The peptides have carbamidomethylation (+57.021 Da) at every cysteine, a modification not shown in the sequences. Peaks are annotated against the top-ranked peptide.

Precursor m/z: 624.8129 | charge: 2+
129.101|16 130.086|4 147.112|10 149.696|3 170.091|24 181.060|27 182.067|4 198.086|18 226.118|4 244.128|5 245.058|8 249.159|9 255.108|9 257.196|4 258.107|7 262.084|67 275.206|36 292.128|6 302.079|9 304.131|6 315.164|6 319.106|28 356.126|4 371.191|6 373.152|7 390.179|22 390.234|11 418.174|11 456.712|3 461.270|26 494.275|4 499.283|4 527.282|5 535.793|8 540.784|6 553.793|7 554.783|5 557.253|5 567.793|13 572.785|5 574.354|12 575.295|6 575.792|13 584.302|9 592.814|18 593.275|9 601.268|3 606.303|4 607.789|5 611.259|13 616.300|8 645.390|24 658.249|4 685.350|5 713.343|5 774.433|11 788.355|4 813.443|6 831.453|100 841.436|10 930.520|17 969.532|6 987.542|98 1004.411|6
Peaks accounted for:
147.112: y1 +K
275.206: y2 +K
390.234: y3 +D
461.270: y4 +A
574.354: y5 +I
645.390: y6 +A
774.433: y7 +E
831.453: y8 +G
930.520: y9 +V
987.542: y10 +G
494.275: y10^2
567.793: y11^2 +M(+15.99)
262.084: b2 +NM(+15.99)
319.106: b3 +G
418.174: b4 +V
788.355: b8
129.101: y1-H2O
130.086: y1-NH3
257.196: y2-H2O
813.443: y8-H2O
969.532: y10-H2O
535.793: y11-CH4SO^2
198.086: b2-CH4SO
245.058: b2-NH3
255.108: b3-CH4SO
302.079: b3-NH3
658.249: b7-NH3
390.179: a4
592.814: p-CH4SO^2
616.300: p-NH3^2
244.128: int DK
258.107: int GEA
304.131: int M(+15.99)GV
315.164: int ADK
371.191: int GEAI
Candidate: NM(+15.99)GVGEAIADKK (99%)
Modified residues: oxidation on M2
Elemental formula: C51H89N15O19S
Theoretical neutral mass: 1247.6180 Da
Share of listed intensity explained: 75%
Order taken from the database: none

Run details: Digestion protease: trypsin. Acquisition details: instrument Orbitrap Fusion Lumos, fragmentation HCD.